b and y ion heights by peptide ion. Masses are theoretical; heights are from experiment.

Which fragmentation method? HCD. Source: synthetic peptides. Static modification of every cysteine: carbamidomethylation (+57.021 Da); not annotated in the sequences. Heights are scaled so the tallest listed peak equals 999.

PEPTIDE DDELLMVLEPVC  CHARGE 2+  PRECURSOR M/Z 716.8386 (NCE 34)
179.05   509 "y1"
231.06   90 "b2"
278.12   140 "y2"
360.10   300 "b3"
375.17   999 "y3"
473.19   260 "b4"
504.21   80 "y4"
586.27   120 "b5"
617.30   20 "y5"
716.36   60 "y6"
717.31   70 "b6"
816.38   40 "b7"

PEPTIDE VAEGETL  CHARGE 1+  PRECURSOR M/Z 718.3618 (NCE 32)
132.10   210 "y1"
171.11   999 "b2"
233.15   949 "y2"
300.16   380 "b3"
357.18   509 "b4"
362.19   110 "y3"
486.22   370 "b5"
548.26   190 "y5"
587.27   170 "b6"

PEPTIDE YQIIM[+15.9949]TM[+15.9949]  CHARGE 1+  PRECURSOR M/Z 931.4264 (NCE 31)
166.05   80 "y1"
267.10   340 "y2"
292.13   999 "b2"
405.21   470 "b3"
414.14   270 "y3"
518.30   130 "b4"
527.22   90 "y4"

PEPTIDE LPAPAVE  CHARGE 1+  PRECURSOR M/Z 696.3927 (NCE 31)
148.06   20 "y1"
211.14   150 "b2"
247.13   240 "y2"
282.18   110 "b3"
318.17   40 "y3"
379.23   40 "b4"
415.22   999 "y4"
450.27   120 "b5"
486.26   90 "y5"
549.34   160 "b6"
583.31   150 "y6"

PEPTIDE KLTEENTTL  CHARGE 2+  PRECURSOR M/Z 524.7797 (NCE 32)
132.10   999 "y1"
233.15   669 "y2"
242.19   170 "b2"
343.23   170 "b3"
408.71   140 "b7^2+"
472.28   180 "b4"
601.32   350 "b5"
715.36   460 "b6"
816.41   659 "b7"
917.46   350 "b8"

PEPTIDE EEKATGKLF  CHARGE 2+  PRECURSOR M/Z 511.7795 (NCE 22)
166.09   324 "y1"
259.09   169 "b2"
279.17   649 "y2"
372.70   39 "b7^2+"
382.74   480 "y7^2+"
387.19   78 "b3"
407.27   26 "y3"
429.24   999 "b8^2+"
447.26   636 "y8^2+"
458.22   156 "b4"
464.29   208 "y4"
559.27   78 "b5"
565.33   298 "y5"
636.37   480 "y6"
744.39   493 "b7"
764.47   260 "y7"
857.47   156 "b8"

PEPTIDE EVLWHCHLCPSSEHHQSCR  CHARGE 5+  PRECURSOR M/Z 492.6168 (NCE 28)
175.12   100 "y1"
229.12   40 "b2"
275.46   30 "y6^3+"
335.15   80 "y2"
344.15   420 "y5^2+"
408.84   220 "y10^3+"
412.68   480 "y6^2+"
413.19   220 "b6^2+"
422.18   220 "y3"
462.19   30 "y11^3+"
477.20   110 "y7^2+"
520.72   939 "y8^2+"
550.24   430 "y4"
564.24   350 "y9^2+"
598.91   130 "y14^3+"
612.76   999 "y10^2+"
644.60   420 "y15^3+"
687.30   370 "y5"
692.78   210 "y11^2+"
706.62   110 "y16^3+"
824.36   30 "y6"

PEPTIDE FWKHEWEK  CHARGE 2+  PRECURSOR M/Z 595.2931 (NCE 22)
147.11   240 "y1"
276.16   40 "y2"
334.15   639 "b2"
428.72   210 "y6^2+"
462.25   340 "b3"
521.76   420 "y7^2+"
591.28   180 "y4"
728.35   999 "b5"
856.43   869 "y6"
914.43   60 "b6"
1043.47   280 "b7"

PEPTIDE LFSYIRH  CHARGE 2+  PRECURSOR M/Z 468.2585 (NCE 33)
156.08   999 "y1"
261.16   110 "b2"
338.18   50 "y5^2+"
411.72   100 "y6^2+"
425.26   40 "y3"
588.33   150 "y4"
675.36   629 "y5"
780.44   60 "b6"
822.43   190 "y6"

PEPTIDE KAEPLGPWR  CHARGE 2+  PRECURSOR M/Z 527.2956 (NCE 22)
175.12   50 "y1"
200.14   150 "b2"
314.68   10 "y5^2+"
329.18   509 "b3"
363.21   60 "y6^2+"
426.23   10 "b4"
427.73   40 "y7^2+"
458.25   50 "y3"
515.27   140 "y4"
539.32   70 "b5"
596.34   20 "b6"
628.36   40 "y5"
725.41   999 "y6"
854.45   370 "y7"
879.47   50 "b8"
925.49   629 "y8"

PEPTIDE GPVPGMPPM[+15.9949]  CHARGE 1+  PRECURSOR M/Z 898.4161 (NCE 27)
155.08   20 "b2"
166.05   10 "y1"
263.11   30 "y2"
351.20   30 "b4"
360.16   609 "y3"
408.22   20 "b5"
539.26   90 "b6"
636.32   40 "b7"
645.27   999 "y6"
733.37   20 "b8"
744.34   20 "y7"

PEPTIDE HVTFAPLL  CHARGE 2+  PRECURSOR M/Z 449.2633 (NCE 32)
132.10   260 "y1"
237.13   260 "b2"
245.19   80 "y2"
278.65   20 "b5^2+"
327.17   10 "b6^2+"
338.18   50 "b3"
342.24   60 "y3"
485.25   160 "b4"
556.29   999 "b5"
653.34   30 "b6"
766.42   40 "b7"